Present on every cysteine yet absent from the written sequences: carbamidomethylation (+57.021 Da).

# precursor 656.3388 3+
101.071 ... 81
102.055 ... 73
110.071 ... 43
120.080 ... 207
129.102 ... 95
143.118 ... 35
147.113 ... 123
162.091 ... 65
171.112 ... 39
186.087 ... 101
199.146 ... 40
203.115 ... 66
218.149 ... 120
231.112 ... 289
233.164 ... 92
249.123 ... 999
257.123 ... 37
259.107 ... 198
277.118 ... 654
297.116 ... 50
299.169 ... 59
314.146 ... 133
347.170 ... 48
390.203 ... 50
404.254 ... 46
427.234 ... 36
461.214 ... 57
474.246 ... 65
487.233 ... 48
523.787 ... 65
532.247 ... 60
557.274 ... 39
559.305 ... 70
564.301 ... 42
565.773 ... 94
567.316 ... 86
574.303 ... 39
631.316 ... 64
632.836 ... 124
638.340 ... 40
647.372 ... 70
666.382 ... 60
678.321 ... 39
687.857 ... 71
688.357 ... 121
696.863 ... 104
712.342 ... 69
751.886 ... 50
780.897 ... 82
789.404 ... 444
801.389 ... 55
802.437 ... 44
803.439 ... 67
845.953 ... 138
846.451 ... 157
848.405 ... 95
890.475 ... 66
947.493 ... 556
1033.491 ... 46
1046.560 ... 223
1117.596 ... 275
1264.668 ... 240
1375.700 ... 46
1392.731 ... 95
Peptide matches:
#1 [+42.0106]-SFIGQQFAVGSHVYSVAK, 0.99
PTMs: acetylation on the N-terminus
Elemental formula: C91H135N23O26
Calculated monoisotopic mass: 1965.9949 Da
Precursor error: -0.1 ppm
Share of listed intensity explained: 83%
Cleavages seen: 14 of 17
Protein: Phosphoglucomutase-like protein 5 (PGM5, Q15124)
Protein positions: 458-475
Taxon: Homo sapiens
Peak labels:
101.071 ... 81 = imm. Q
102.055 ... 73 = a1
110.071 ... 43 = imm. H
120.080 ... 207 = imm. F
129.102 ... 95 = y1-H2O
143.118 ... 35 = int. IG-CO
147.113 ... 123 = y1
162.091 ... 65 = ?
171.112 ... 39 = int. IG
186.087 ... 101 = int. GQ
199.146 ... 40 = ?
203.115 ... 66 = ?
218.149 ... 120 = y2
231.112 ... 289 = ?
233.164 ... 92 = ?
249.123 ... 999 = a2
257.123 ... 37 = int. QQ
259.107 ... 198 = b2-H2O
277.118 ... 654 = b2
297.116 ... 50 = ?
299.169 ... 59 = int. IGQ
314.146 ... 133 = int. GQQ
347.170 ... 48 = int. QFA
390.203 ... 50 = b3
404.254 ... 46 = y4
427.234 ... 36 = ?
461.214 ... 57 = int. GQQF
474.246 ... 65 = y9 2+
487.233 ... 48 = int. SHVY
523.787 ... 65 = y10 2+
532.247 ... 60 = ?
557.274 ... 39 = b5-H2O
559.305 ... 70 = y11 2+
564.301 ... 42 = y16 3+
565.773 ... 94 = ?
567.316 ... 86 = y5
574.303 ... 39 = ?
631.316 ... 64 = ?
632.836 ... 124 = y12 2+
638.340 ... 40 = ?
647.372 ... 70 = ?
666.382 ... 60 = y6
678.321 ... 39 = ?
687.857 ... 71 = y13-H2O 2+
688.357 ... 121 = y13-NH3 2+
696.863 ... 104 = y13 2+
712.342 ... 69 = ?
751.886 ... 50 = y14-H2O 2+
780.897 ... 82 = y15-NH3 2+
789.404 ... 444 = y15 2+
801.389 ... 55 = ?
802.437 ... 44 = ?
803.439 ... 67 = y7
845.953 ... 138 = y16 2+
846.451 ... 157 = y16 2+ isotope
848.405 ... 95 = ?
890.475 ... 66 = y8
947.493 ... 556 = y9
1033.491 ... 46 = ?
1046.560 ... 223 = y10
1117.596 ... 275 = y11
1264.668 ... 240 = y12
1375.700 ... 46 = y13-NH3
1392.731 ... 95 = y13

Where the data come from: Species of origin: Homo sapiens. Digestion protease: trypsin. The data were collected using HCD fragmentation.